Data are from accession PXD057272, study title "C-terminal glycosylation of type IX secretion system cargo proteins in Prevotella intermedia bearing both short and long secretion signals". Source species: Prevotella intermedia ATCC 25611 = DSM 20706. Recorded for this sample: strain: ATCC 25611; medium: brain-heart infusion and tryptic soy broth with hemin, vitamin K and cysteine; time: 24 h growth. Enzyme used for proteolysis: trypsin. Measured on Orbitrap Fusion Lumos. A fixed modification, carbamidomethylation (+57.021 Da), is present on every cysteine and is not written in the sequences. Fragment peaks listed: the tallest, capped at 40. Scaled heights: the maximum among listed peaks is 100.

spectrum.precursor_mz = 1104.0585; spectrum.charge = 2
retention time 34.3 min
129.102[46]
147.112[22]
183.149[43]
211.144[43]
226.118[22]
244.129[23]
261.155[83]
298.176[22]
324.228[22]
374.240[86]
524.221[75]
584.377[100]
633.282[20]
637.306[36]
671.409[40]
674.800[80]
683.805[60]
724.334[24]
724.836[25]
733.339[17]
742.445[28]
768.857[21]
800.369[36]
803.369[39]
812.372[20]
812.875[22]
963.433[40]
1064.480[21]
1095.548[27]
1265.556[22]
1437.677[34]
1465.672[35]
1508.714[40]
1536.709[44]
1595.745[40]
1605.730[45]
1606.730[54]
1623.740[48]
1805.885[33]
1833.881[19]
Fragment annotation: 584.377 y(5), 374.240 y(3), 261.155 y(2), 674.800 b(11)-H2O++, 524.221 b(4), 683.805 b(11)++, 1606.730 b(14)-H2O iso1, 1623.740 b(14), 129.102 y(1)-H2O, 1605.730 b(14)-H2O, 1536.709 b(13), 211.144 int. PI, 183.149 int. PI-CO, 1595.745 a(14), 1508.714 a(13), 671.409 y(6), 963.433 b(7), 803.369 b(14)-H2O++, 637.306 b(5), 800.369 b(6), 1465.672 b(12), 1437.677 a(12), 1805.885 a(16), 742.445 y(7), 1095.548 precursor-NH3++, 724.836 b(12)-H2O++ iso1, 724.334 b(12)-H2O++, 244.129 y(2)-NH3, 298.176 int. SPI, 812.875 b(14)++ iso1, 324.228 int. PIL, 147.112 y(1), 1265.556 b(10), 1064.480 b(8), 768.857 b(13)++, 633.282 b(10)++, 812.372 b(14)++, 1833.881 b(16), 733.339 b(12)++
Possible peptides:
1) DRHDIYYTSNTVASPILNK	99%
Formula: C97H151N27O32 | Intensity explained: 99% | Cleavages seen: 13 of 18 | Neutral mass: 2206.102 Da